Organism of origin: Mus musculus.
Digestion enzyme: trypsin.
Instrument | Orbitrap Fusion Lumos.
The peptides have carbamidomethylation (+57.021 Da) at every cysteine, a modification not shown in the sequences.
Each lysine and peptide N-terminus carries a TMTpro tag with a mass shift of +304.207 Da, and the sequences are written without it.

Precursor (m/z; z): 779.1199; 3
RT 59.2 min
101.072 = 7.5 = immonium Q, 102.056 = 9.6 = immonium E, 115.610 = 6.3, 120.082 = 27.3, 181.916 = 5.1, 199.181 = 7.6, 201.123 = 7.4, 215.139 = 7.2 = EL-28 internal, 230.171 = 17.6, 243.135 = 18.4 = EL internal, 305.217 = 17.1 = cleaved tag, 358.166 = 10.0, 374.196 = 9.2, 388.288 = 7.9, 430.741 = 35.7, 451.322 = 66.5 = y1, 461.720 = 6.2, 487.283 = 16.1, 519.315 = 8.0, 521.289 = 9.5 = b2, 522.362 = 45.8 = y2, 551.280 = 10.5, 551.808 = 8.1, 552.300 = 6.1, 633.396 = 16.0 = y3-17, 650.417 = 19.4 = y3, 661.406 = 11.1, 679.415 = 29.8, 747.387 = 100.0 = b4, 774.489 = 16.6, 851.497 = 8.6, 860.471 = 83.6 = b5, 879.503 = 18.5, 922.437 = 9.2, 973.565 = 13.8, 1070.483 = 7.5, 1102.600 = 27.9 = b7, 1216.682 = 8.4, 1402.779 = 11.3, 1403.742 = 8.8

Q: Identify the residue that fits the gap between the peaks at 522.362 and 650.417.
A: Spacing 128.055 -> glutamine (Q), residue mass 128.059.

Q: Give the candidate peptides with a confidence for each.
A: ESPELLELIEDLQAK
Est. probability: 0.99
Next best: none close

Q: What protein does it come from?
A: Something about silencing protein 10 (Utp3, Q9JI13), residues 218 to 232.